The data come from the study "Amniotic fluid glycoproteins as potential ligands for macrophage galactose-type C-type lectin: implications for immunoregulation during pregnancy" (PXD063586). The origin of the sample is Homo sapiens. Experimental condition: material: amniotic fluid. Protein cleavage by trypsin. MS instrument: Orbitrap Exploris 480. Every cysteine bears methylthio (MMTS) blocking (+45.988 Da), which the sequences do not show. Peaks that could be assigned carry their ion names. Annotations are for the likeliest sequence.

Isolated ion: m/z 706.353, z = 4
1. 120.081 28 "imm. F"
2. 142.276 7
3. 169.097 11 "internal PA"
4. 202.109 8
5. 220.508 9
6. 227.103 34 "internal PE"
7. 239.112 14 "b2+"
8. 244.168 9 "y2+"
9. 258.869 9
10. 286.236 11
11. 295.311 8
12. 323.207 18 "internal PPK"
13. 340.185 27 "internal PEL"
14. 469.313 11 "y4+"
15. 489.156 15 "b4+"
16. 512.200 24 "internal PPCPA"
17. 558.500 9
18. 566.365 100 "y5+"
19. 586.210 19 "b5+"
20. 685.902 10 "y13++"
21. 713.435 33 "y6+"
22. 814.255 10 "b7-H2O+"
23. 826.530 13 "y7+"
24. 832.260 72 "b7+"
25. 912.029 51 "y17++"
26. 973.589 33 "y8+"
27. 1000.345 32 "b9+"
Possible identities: {"THTCPPCPAPELLGGPSVFLFPPKPK": "90%"}
Monoisotopic mass: 2821.3828 Da | Share of listed intensity explained: 90% | Neutral mass: 2821.383 Da | Residues the ladder does not order: T1-H2, T3-C4, P6-C7, P8-A9, P10-L13, G14-V18, P23-K24, P25-K26